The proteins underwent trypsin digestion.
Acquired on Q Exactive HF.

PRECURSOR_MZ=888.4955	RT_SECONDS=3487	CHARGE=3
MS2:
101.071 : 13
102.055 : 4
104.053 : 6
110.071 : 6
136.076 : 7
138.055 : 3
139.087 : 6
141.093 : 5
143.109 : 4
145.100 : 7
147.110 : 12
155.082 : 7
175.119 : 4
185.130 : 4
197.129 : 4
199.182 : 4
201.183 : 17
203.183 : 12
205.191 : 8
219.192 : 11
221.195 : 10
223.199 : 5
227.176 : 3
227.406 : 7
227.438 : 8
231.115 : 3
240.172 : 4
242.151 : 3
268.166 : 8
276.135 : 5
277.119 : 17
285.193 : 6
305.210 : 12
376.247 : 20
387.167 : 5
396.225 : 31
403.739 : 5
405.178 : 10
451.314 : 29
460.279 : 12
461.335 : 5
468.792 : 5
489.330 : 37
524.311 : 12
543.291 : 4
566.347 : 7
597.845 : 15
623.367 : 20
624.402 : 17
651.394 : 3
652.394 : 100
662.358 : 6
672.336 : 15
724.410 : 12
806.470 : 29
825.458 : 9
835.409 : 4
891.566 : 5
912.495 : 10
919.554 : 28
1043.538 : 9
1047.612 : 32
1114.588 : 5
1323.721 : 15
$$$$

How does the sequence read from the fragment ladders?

Charge 3+ and m/z 888.4955 put the neutral mass of the precursor at 2662.465 Da.

y series | from C-terminus | start H2O + H+ (19.018):
y1 451.314: +432.296 = K(+304.21)
y2 566.347: +115.033 = D
y3 623.367: +57.020 = G
y4 724.410: +101.043 = T
y5 825.458: +101.048 = T
y6 912.495: +87.037 = S
y7 1043.538: +131.043 = M
y8 1114.588: +71.050 = A
The gap from the last y ion to the whole peptide (MH+) is 1548.88, which corresponds to an unresolved gap

b series, read from the N-terminus, beginning at a proton (1.007):
b1 376.247: +375.240 = A with the terminal +304.21
b2 489.330: +113.083 = L/I
b3 652.394: +163.064 = Y
b5 806.470: +154.076 = maybe G + P; order not shown
b6 919.554: +113.084 = L/I
b7 1047.612: +128.058 = Q
b9 1323.721: +276.109 = maybe E + F; order not shown

Between the cleavages of b 1323.721 and y 1114.588, by the precursor mass: 226.17 = tentatively L/I + L/I

These singly charged ions give only part of the sequence: [iTRAQ8plex]-ALY[gap 154.076]LQ[gap 276.109][gap 226.17]AMSTTGDK[iTRAQ8plex]. Leu and Ile weigh the same, so both are written L.

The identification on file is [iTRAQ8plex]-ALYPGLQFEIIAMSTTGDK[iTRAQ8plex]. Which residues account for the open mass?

The gap of 154.076 is PG, calculated 154.074.
The gap of 276.109 is FE, calculated 276.111.
The gap of 226.17 is II, calculated 226.168.
The whole peptide comes to 2662.450 Da, against 2662.465 measured.

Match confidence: 0.90
Fragment annotation: 451.31 is y1, 566.35 is y2, 623.37 is y3, 724.41 is y4, 825.46 is y5, 912.50 is y6, 1043.54 is y7, 1114.59 is y8, 376.25 is b1, 489.33 is b2, 652.39 is b3, 806.47 is b5, 919.55 is b6, 1047.61 is b7, 1323.72 is b9, 662.36 is y10-NH3++, 461.34 is a2, 624.40 is a3, 155.08 is int. PG, 185.13 is int. IA, 199.18 is int. II-CO, 227.18 is int. II, 242.15 is int. LQ, 268.17 is int. PGL, 276.14 is int. QF, 277.12 is int. FE, 387.17 is int. QFE-H2O, 396.23 is int. PGLQ, 405.18 is int. QFE, 543.29 is int. PGLQF, 672.34 is int. PGLQFE, 101.07 is immonium Q, 102.06 is immonium E, 104.05 is immonium M, 136.08 is immonium Y, 305.21 is whole tag